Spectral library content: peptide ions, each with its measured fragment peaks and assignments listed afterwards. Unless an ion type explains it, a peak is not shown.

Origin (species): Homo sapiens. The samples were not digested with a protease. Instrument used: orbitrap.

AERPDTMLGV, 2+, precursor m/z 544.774
84.045 : 3% imm. E-H2O
86.097 : 94% imm. L/I
102.056 : 4% imm. E
104.054 : 13% imm. M
118.087 : 31% y1
143.118 : 4% internal-LG-CO
157.097 : 7% y2-H2O
171.113 : 9% internal-LG
173.092 : 3% a2
175.108 : 55% y2
288.193 : 9% y3
569.267 : 18% b5
652.302 : 4% b6-H2O
670.317 : 29% b6
773.362 : 24% a7
783.349 : 5% b7-H2O
801.358 : 100% b7
886.447 : 47% a8
914.441 : 56% b8
971.462 : 32% b9
Conf.: firm, 99%

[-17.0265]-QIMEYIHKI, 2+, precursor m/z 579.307
84.045 : 6% a1
84.082 : 8% imm. K-NH3
86.097 : 47% imm. L/I
102.055 : 7% imm. E
104.053 : 100% imm. M
110.072 : 22% imm. H
132.102 : 8% y1
136.077 : 7% imm. Y
197.129 : 36% a2
233.096 : 10% internal-ME-CO
251.151 : 7% internal-IH
260.198 : 32% y2
261.091 : 45% internal-ME
266.162 : 33% internal-HK
356.165 : 31% b3
379.245 : 6% y3-H2O
392.718 : 7% y6-H2O 2+
397.256 : 50% y3
414.214 : 16% internal-YIH
424.153 : 6% internal-MEY
485.207 : 22% b4
510.339 : 13% y4
542.309 : 13% internal-YIHK
648.271 : 4% b5
673.406 : 37% y5
784.436 : 12% y6-H2O
802.447 : 34% y6
933.489 : 37% y7
1157.611 : 46% precursor
Conf.: firm, 99%

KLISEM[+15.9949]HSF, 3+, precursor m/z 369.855
84.044 : 24% imm. E-H2O
84.082 : 100% imm. K-NH3
86.097 : 80% imm. L/I
101.108 : 6% a1
102.055 : 39% imm. E
110.072 : 34% imm. H
120.081 : 80% imm. F
166.087 : 22% y1
224.177 : 9% b2-H2O
225.098 : 8% internal-HS
225.160 : 18% b2-NH3
242.187 : 16% b2
253.119 : 7% y2
285.102 : 27% internal-M[+15.9949]H
327.275 : 7% a3
337.262 : 17% b3-H2O
338.243 : 7% b3-NH3
355.272 : 40% b3
390.179 : 19% y3
424.293 : 16% b4-H2O
442.303 : 14% b4
537.215 : 25% y4
1107.558 : 10% precursor
Conf.: firm, 99%

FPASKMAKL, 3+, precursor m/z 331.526
70.066 : 40% imm. P
84.081 : 8% imm. K-NH3
86.097 : 15% imm. L/I
120.081 : 100% imm. F
132.102 : 4% y1
141.103 : 9% internal-PA-CO
169.098 : 6% internal-PA
200.140 : 3% internal-AK
217.134 : 2% a2
256.130 : 2% internal-PAS
260.198 : 4% y2
287.173 : 1% y5-NH3 2+
339.206 : 2% y6 2+
384.226 : 2% internal-PASK
418.213 : 4% internal-ASKM
462.278 : 3% y4
586.307 : 3% internal-PASKMA
677.404 : 7% y6
748.442 : 13% y7
845.493 : 34% y8
Conf.: firm, 99%